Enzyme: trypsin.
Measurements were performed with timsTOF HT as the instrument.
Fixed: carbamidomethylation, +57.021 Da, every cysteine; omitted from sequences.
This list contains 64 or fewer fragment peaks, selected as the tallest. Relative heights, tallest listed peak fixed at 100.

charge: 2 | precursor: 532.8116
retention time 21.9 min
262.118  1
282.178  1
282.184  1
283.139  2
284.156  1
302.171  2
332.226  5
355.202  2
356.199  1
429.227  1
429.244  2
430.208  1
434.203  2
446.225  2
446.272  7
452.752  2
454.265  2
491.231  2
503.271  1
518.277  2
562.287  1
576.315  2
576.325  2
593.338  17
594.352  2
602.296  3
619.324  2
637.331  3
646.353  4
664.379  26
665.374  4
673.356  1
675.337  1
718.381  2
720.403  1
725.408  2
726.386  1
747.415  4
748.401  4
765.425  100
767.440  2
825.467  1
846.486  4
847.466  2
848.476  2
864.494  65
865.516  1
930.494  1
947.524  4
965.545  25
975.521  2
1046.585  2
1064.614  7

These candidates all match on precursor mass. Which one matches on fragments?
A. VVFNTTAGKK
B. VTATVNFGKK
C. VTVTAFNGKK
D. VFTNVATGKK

Selected: C, VTVTAFNGKK. For the b and y ions, the match counts are 2 for A, 4 for B, 7 for C and 2 for D.

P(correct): 99%
Peaks accounted for:
ion	m/z
int(FN)	262.12
b3-H2O	282.18
int(TVT)	302.17
y3	332.23
y4-NH3	429.24
int(TAFN)	434.20
y4	446.27
b5-H2O	454.27
y5-NH3	576.32
y5	593.34
y6	664.38
y7-H2O	747.42
y7-NH3	748.40
y7	765.43
y8-H2O	846.49
y8-NH3	847.47
y8	864.49
y9-H2O	947.52
y9	965.55
precursor	1064.61